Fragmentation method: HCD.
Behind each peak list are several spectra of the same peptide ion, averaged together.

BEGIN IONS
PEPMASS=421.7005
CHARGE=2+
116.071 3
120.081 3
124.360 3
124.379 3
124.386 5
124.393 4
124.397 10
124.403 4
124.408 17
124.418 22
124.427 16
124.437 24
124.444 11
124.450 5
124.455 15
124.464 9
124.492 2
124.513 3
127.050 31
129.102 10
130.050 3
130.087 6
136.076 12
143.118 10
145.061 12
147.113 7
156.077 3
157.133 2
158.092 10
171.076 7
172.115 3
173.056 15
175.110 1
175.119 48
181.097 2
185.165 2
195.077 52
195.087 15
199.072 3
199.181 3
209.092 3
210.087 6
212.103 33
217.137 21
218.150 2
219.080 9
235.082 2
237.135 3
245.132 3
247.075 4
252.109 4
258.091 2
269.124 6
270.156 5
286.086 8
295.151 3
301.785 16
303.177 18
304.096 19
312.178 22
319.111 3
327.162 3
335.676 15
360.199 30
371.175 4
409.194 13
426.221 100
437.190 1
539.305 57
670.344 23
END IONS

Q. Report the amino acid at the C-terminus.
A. Residue: arginine (R).

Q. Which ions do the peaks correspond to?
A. 175.119 [y1] | 312.178 [y2] | 426.221 [y3] | 539.305 [y4] | 270.156 [y4(2+)] | 670.344 [y5] | 335.676 [y5(2+)] | 173.056 [b2] | 304.096 [b3] | 158.092 [y1-NH3] | 295.151 [y2-NH3] | 409.194 [y3-NH3] | 327.162 [y5-NH3(2+)] | 286.086 [b3-H2O] | 145.061 [a2] | 217.137 [int. MI-CO] | 219.080 [int. DM-CO] | 245.132 [int. MI] | 247.075 [int. DM] | 252.109 [int. NH]

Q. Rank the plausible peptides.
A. GDMINHR
Probability correct: 98%

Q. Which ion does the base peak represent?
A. The ion y3 accounts for m/z 426.221: the last 3 residues (NHR), charge 1+.

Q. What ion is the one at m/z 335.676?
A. The ion y5(2+) gives the peak at m/z 335.676; it corresponds to the last 5 residues (MINHR), charge 2+.

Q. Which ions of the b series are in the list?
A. b2 and b3.